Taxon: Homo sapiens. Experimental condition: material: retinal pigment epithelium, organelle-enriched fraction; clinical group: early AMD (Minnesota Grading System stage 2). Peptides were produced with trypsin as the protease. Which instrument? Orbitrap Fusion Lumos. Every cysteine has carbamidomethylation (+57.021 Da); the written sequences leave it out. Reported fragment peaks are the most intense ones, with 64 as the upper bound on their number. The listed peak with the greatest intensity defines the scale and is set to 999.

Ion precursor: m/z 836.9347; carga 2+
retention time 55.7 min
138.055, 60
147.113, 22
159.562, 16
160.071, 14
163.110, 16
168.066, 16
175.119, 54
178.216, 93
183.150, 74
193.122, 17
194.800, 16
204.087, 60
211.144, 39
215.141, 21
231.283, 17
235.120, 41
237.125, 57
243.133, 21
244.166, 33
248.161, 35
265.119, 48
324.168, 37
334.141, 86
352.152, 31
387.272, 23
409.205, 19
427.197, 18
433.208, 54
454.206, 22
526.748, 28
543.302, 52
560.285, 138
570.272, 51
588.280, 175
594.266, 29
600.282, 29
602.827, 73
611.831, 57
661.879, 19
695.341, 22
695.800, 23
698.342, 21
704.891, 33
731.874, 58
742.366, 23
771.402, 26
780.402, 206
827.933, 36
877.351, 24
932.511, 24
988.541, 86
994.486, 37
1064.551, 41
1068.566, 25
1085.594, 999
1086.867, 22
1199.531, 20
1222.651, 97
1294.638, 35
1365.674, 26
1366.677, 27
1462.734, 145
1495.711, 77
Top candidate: TYSVHPGTVQSELVR, high
PTMs: none | Formula: C73H117N21O24 | Monoisotopic mass: 1671.8580 Da | Precursor mass error: -1.9 ppm | Backbone bonds with an ion: 7 of 14 | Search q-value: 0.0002 | From protein: Retinol dehydrogenase 11 (RDH11, Q8TC12) | Position in protein: 227-241 | Observed mass: 1671.855 Da | Specificity: one end was not made by the enzyme | Order not fixed by the main ion series: T1-Y2, G7-E12, L13-V14
Peak assignments: y1 175.119 | int EL-CO 215.141 | int HP 235.120 | a2 237.125 | int EL 243.133 | b2 265.119 | int SVH 324.168 | b3-H2O 334.141 | b3 352.152 | y3 387.272 | b4-H2O 433.208 | y10^2 543.302 | a5 560.285 | b5-H2O 570.272 | b5 588.280 | y11-H2O^2 602.827 | y11^2 611.831 | y13^2 704.891 | parent-H2O^2 827.933 | y9 988.541 | y10-NH3 1068.566 | y10 1085.594 | y11 1222.651